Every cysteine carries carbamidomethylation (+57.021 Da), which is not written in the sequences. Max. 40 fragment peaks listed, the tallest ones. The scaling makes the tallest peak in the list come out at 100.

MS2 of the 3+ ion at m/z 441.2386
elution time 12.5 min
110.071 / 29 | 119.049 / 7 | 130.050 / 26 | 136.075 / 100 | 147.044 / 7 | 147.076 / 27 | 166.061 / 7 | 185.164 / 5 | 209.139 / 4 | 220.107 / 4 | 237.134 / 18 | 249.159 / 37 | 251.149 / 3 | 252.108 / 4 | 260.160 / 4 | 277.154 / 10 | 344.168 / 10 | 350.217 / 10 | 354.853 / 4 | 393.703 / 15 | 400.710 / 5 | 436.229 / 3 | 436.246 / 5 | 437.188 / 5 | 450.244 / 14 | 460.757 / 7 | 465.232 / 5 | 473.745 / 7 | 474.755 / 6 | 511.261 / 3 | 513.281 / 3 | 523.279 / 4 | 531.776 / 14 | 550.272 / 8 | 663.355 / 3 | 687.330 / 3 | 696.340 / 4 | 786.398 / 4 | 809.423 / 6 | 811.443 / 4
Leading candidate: YIVHLGQHNLQ (0.99)
Theoretical neutral mass: 1320.6939 Da
Precursor mass error: +0.1 ppm
Explained intensity: 76%
Cleavages seen: 8 of 10
Observed mass: 1320.694 Da
Order taken from the database: Y1-I2, G6-Q7
Ions assigned: 110.07 [immonium H] | 130.05 [y1-NH3] | 136.08 [immonium Y] | 147.08 [y1] | 209.14 [internal VH-CO] | 237.13 [internal VH] | 249.16 [a2] | 251.15 [internal HL] | 252.11 [internal HN] | 260.16 [y2] | 277.15 [b2] | 350.22 [internal IVH] | 436.23 [internal HLGQ] | 437.19 [internal GQHN] | 465.23 [y8-NH3++] | 473.75 [y8++] | 474.76 [b8++] | 511.26 [y4] | 513.28 [b4] | 523.28 [y9++] | 531.78 [b9++] | 696.34 [y6] | 809.42 [y7] | 811.44 [b7]

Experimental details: The sample under study is from Homo sapiens. Ions fragmented via HCD.